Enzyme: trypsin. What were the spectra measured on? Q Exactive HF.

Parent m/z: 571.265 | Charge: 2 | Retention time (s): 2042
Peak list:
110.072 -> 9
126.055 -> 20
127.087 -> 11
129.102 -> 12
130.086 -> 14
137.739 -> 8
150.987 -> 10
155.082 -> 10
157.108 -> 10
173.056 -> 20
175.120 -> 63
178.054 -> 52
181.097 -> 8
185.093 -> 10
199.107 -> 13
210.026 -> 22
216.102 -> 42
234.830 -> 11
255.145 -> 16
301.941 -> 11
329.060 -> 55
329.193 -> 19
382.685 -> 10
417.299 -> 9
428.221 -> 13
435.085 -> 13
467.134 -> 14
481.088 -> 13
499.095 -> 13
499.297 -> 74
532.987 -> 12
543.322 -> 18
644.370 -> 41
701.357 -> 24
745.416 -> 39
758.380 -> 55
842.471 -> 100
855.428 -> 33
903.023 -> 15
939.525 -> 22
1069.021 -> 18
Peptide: DGNPGSDGLPGR (confident)
Modifications: none; Theoretical neutral mass: 1140.5160 Da; Intensity explained: 32%; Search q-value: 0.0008; Neutral mass: 1140.515 Da
Peaks accounted for: 157.108 -> y1-H2O+, 173.056 -> b2+, 175.120 -> y1+, 329.193 -> y3+, 428.221 -> y9++, 499.297 -> y5+, 701.357 -> y7+, 758.380 -> y8+, 855.428 -> y9+